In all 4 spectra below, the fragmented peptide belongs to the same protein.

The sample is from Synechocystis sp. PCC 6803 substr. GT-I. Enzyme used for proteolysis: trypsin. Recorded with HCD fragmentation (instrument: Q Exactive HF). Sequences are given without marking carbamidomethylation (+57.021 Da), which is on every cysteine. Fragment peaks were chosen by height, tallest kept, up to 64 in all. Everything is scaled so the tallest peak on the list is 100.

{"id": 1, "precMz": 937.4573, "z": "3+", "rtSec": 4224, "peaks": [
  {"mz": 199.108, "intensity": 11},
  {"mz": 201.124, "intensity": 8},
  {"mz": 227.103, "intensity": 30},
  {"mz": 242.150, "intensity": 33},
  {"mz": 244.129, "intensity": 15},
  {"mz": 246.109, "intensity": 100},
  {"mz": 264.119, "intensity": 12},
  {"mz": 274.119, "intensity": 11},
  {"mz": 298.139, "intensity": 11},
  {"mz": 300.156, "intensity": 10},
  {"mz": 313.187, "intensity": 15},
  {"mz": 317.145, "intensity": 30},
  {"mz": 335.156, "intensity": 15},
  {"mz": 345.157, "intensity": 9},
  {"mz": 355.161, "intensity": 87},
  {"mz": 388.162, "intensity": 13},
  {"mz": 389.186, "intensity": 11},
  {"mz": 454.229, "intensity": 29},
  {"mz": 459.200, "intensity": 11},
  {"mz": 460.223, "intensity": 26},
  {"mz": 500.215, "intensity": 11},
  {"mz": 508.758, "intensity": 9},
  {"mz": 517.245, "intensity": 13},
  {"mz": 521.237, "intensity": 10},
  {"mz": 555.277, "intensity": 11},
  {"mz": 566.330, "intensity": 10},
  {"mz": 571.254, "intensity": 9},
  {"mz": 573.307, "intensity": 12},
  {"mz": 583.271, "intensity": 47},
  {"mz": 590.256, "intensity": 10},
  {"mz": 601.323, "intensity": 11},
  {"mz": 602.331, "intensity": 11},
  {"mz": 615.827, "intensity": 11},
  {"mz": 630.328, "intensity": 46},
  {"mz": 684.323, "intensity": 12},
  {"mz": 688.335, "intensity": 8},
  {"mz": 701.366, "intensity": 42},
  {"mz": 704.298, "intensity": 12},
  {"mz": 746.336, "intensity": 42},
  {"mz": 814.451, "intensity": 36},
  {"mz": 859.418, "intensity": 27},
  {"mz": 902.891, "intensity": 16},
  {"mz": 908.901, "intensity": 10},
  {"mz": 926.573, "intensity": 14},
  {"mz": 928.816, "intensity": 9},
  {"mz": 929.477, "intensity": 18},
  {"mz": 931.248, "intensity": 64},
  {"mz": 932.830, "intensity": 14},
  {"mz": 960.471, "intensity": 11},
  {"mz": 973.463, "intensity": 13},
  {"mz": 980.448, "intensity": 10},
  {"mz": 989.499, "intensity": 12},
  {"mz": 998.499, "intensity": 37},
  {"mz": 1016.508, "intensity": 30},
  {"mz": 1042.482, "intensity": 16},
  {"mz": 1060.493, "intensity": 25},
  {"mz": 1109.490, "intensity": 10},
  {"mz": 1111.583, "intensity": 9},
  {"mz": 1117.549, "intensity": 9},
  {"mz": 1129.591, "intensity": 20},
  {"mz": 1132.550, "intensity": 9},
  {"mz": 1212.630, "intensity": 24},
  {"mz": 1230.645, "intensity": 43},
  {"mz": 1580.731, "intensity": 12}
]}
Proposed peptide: LQAM(+15.99)GIAIDSLTPEQVEYINSWASGT, almost certain
Matched peaks: {"int(TP)": 199.108, "int(SL)": 201.124, "int(PE)": 227.103, "b2+": 242.150, "y3-H2O+": 246.109, "y3+": 264.119, "int(SW)": 274.119, "int(AID)": 300.156, "b3+": 313.187, "y4-H2O+": 317.145, "y4+": 335.156, "int(SWA)": 345.157, "int(PEQ)": 355.161, "int(NSW)": 388.162, "int(AM(+15.99)GI)": 389.186, "int(PEQV)": 454.229, "int(NSWA)": 459.200, "b4+": 460.223, "b5-NH3+": 500.215, "b5+": 517.245, "y5+": 521.237, "b6-CH4SO+": 566.330, "int(PEQVE)": 583.271, "y6-H2O+": 590.256, "a6+": 602.331, "b6+": 630.328, "b7+": 701.366, "y7-H2O+": 704.298, "int(PEQVEY)": 746.336, "b8+": 814.451, "b9+": 929.477, "y9-H2O+": 980.448, "b10-H2O+": 998.499, "b10+": 1016.508, "y10-H2O+": 1109.490, "b11-H2O+": 1111.583, "b11+": 1129.591, "b12-H2O+": 1212.630, "b12+": 1230.645, "y14+": 1580.731}

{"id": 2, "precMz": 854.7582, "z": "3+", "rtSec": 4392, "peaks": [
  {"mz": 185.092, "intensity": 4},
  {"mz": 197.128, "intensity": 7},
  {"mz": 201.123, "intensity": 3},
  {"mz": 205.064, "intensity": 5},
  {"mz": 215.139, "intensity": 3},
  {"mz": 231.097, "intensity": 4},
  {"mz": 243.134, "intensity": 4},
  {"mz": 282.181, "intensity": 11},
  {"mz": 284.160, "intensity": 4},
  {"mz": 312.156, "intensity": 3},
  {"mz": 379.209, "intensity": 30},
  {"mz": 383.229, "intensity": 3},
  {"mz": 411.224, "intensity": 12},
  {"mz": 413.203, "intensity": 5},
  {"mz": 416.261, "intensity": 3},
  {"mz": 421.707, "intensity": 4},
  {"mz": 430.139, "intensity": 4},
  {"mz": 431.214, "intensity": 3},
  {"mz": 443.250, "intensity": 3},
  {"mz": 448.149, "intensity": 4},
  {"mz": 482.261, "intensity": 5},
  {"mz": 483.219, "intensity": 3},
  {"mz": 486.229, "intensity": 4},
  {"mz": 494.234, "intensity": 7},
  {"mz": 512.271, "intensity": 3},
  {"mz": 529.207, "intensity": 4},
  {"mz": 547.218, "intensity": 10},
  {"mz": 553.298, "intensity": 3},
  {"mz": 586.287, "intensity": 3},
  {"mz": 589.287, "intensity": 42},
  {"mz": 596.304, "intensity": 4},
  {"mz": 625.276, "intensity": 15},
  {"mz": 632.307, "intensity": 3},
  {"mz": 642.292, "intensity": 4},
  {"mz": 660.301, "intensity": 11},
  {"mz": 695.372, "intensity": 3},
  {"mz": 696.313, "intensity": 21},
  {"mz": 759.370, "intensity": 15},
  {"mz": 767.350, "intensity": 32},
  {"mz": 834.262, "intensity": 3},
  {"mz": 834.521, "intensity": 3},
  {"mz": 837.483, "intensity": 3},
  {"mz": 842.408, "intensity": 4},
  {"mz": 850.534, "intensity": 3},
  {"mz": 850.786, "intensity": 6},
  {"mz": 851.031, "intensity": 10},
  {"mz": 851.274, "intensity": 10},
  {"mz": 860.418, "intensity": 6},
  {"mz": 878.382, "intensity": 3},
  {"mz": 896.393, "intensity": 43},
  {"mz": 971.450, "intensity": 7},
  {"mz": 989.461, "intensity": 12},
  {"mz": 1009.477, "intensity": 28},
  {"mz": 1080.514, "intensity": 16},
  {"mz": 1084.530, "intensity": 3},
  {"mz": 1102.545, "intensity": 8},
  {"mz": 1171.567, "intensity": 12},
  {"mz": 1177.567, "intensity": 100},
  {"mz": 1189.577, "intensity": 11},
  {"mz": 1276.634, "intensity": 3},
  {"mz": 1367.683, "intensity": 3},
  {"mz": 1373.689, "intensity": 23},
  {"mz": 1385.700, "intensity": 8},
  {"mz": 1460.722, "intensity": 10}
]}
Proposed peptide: GM(+15.99)GADVIVTEISPVPAIEAAMDGFR, almost certain
Matched peaks: {"int(SP)": 185.092, "int(PV)": 197.128, "int(VT)": 201.123, "b2+": 205.064, "int(EI-CO)": 215.139, "int(TE)": 231.097, "int(EI)": 243.134, "int(PAI)": 282.181, "int(SPV)": 284.160, "y3+": 379.209, "int(PAIE)": 411.224, "b5-H2O+": 430.139, "int(TEIS)": 431.214, "int(IVTE)": 443.250, "b5+": 448.149, "int(PAIEA)": 482.261, "b6-CH4SO+": 483.219, "y4+": 494.234, "b6-H2O+": 529.207, "b6+": 547.218, "int(PAIEAA)": 553.298, "y11++": 589.287, "b7-CH4SO+": 596.304, "y5+": 625.276, "a7+": 632.307, "b7-H2O+": 642.292, "b7+": 660.301, "b8-CH4SO+": 695.372, "y6+": 696.313, "b8+": 759.370, "y7+": 767.350, "b9-H2O+": 842.408, "b9+": 860.418, "y8-H2O+": 878.382, "y8+": 896.393, "b10-H2O+": 971.450, "b10+": 989.461, "y9+": 1009.477, "y10+": 1080.514, "b11-H2O+": 1084.530, "b11+": 1102.545, "b12-H2O+": 1171.567, "y11+": 1177.567, "b12+": 1189.577, "y12+": 1276.634, "b14-H2O+": 1367.683, "y13+": 1373.689, "b14+": 1385.700, "y14+": 1460.722}

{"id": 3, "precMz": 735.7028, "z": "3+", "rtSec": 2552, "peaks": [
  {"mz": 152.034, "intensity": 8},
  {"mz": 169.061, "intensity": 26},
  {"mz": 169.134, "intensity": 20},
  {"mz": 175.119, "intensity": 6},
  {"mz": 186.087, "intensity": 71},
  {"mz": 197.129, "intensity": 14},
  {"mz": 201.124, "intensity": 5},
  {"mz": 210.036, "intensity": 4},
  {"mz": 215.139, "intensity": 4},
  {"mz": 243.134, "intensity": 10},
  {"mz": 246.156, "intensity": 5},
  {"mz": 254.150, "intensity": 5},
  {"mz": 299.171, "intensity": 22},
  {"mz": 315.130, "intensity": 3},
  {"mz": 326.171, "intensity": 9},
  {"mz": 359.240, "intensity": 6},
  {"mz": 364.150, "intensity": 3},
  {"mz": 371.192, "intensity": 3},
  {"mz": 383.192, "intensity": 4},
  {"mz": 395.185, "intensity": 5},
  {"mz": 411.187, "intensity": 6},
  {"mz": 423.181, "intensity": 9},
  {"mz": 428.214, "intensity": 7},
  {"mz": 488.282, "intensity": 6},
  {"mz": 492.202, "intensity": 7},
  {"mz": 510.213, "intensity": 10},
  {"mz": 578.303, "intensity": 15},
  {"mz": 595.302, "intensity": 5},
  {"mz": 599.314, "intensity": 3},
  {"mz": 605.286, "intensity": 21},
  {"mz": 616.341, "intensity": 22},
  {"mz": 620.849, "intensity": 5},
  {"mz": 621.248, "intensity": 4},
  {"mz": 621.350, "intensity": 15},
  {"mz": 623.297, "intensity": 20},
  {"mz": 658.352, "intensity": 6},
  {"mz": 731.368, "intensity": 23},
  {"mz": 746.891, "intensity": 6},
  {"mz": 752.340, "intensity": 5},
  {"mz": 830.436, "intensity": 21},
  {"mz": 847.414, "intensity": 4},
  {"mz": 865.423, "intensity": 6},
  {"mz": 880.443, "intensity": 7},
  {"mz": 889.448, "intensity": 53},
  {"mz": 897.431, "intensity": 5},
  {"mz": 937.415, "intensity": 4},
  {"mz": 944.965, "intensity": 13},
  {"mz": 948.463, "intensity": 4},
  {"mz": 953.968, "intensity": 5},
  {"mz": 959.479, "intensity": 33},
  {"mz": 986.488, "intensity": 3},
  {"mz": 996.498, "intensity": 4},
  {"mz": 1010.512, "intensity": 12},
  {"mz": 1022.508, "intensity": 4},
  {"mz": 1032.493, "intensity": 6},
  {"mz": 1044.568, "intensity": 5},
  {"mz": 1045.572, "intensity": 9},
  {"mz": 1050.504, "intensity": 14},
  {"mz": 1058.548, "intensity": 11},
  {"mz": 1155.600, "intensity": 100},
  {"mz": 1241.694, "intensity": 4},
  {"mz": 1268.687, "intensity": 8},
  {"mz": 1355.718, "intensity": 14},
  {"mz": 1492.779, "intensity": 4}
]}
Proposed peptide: GQLEPGMHSIPVEVDQEIAR, almost certain
Matched peaks: {"b2-NH3+": 169.061, "int(PV-CO)": 169.134, "y1+": 175.119, "b2+": 186.087, "int(PV)": 197.129, "int(SI)": 201.124, "int(LE-CO)": 215.139, "int(LE)": 243.134, "y2+": 246.156, "b3+": 299.171, "int(PVE)": 326.171, "y3+": 359.240, "int(QLE)": 371.192, "b4-NH3+": 411.187, "int(PGMH)": 423.181, "b4+": 428.214, "y4+": 488.282, "int(PGMHS)": 510.213, "y10++": 578.303, "y5-NH3+": 599.314, "y5+": 616.341, "int(PGMHSI)": 623.297, "y6+": 731.368, "y13++": 746.891, "y7+": 830.436, "y16-H2O++": 880.443, "y16++": 889.448, "b9+": 937.415, "y17-H2O++": 944.965, "y17++": 953.968, "y8+": 959.479, "y18++": 1010.512, "a10+": 1022.508, "b10-H2O+": 1032.493, "b10+": 1050.504, "y9+": 1058.548, "y10+": 1155.600, "y11+": 1268.687, "y12+": 1355.718, "y13+": 1492.779}

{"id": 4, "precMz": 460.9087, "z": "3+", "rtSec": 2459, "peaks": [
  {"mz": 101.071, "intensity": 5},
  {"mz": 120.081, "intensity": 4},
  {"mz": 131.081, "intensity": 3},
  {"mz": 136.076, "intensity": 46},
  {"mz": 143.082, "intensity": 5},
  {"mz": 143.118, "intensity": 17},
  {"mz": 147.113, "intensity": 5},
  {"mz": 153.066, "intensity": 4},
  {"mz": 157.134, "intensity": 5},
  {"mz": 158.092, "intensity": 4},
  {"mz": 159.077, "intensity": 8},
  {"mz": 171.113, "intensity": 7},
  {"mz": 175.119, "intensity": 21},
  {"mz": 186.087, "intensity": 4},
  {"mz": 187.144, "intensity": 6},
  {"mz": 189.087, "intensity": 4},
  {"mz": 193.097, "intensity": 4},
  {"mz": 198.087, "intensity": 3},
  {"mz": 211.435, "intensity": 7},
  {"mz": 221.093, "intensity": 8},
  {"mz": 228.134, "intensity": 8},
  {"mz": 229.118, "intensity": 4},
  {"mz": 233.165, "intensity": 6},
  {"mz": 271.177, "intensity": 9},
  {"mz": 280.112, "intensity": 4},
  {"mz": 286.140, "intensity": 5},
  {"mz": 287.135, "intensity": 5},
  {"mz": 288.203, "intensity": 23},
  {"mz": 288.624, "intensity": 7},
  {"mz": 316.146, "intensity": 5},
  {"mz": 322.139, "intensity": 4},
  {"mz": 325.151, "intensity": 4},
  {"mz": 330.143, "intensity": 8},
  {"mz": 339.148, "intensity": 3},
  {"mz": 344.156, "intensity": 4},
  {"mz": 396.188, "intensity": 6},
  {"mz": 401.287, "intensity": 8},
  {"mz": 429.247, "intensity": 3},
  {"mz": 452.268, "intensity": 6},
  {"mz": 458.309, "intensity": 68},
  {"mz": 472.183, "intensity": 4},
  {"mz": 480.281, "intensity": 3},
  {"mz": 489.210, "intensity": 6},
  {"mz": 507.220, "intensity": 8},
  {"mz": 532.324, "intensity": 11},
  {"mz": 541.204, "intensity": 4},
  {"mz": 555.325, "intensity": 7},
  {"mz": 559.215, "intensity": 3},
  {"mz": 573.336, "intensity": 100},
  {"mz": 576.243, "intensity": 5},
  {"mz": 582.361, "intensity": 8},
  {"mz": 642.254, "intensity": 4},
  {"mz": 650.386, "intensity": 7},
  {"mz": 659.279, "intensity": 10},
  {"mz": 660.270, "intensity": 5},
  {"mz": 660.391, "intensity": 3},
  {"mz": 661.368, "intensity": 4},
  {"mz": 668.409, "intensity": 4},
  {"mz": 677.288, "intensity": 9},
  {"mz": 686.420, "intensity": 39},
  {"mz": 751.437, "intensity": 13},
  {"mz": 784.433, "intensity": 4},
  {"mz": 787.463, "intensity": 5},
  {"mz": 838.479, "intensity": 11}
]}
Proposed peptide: YGTGQSTLDGIIR, almost certain
Matched peaks: {"imm. Q": 101.071, "int(GT-CO)": 131.081, "imm. Y": 136.076, "int(GI-CO)": 143.118, "y1-NH3+": 158.092, "int(GT)": 159.077, "int(GI)": 171.113, "y1+": 175.119, "int(GQ)": 186.087, "int(ST)": 189.087, "a2+": 193.097, "b2+": 221.093, "int(LD)": 229.118, "y2-NH3+": 271.177, "int(LDG)": 286.140, "int(TGQ)": 287.135, "y2+": 288.203, "b3+": 322.139, "int(GTGQ)": 344.156, "y3+": 401.287, "y4+": 458.309, "b5-H2O+": 489.210, "b5+": 507.220, "y5-H2O+": 555.325, "y5+": 573.336, "b6-H2O+": 576.243, "y6-H2O+": 668.409, "b7-H2O+": 677.288, "y6+": 686.420, "y7+": 787.463}

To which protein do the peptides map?
Adenosylhomocysteinase (ahcY, P74008).

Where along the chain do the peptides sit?
YGTGQSTLDGIIR (194-206), GMGADVIVTEISPVPAIEAAMDGFR (235-259), GQLEPGMHSIPVEVDQEIAR (378-397), LQAMGIAIDSLTPEQVEYINSWASGT (400-425).

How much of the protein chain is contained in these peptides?
They account for 84 of the protein's 425 residues (20%).